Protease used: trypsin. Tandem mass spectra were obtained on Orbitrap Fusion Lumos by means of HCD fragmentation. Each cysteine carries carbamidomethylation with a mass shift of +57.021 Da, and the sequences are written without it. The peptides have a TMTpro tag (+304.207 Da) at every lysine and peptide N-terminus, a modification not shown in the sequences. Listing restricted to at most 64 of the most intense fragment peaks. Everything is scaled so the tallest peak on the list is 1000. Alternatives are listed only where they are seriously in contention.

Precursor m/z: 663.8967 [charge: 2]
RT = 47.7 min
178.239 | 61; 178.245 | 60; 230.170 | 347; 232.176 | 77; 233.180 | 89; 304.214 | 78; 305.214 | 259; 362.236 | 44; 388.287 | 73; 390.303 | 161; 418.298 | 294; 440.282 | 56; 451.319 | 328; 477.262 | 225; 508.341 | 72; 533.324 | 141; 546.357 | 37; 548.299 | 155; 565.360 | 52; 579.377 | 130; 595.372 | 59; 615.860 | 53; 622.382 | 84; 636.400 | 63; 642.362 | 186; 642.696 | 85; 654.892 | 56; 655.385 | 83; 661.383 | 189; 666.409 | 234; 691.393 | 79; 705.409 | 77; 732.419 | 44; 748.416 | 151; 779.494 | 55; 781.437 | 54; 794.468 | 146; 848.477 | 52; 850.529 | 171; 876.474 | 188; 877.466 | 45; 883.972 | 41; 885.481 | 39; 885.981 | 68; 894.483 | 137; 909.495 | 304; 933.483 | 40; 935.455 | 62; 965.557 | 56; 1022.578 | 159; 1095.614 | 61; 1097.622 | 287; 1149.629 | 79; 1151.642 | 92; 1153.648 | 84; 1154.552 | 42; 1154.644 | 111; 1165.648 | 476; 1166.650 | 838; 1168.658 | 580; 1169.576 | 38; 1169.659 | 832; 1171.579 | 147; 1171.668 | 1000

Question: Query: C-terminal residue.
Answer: K (lysine).

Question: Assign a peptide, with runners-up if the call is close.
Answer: GDALSQK (firm)

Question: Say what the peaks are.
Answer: 305.214 -> intact tag; 362.236 -> b1; 451.319 -> y1; 477.262 -> b2; 548.299 -> b3; 579.377 -> y2; 654.892 -> precursor-H2O++; 655.385 -> precursor-NH3++; 661.383 -> b4; 666.409 -> y3; 748.416 -> b5; 779.494 -> y4; 848.477 -> a6; 850.529 -> y5; 876.474 -> b6; 965.557 -> y6

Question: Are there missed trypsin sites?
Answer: Missed cleavages: none.

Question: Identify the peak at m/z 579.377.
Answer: m/z 579.377 represents y2, namely the last 2 residues (QK), charge 1+.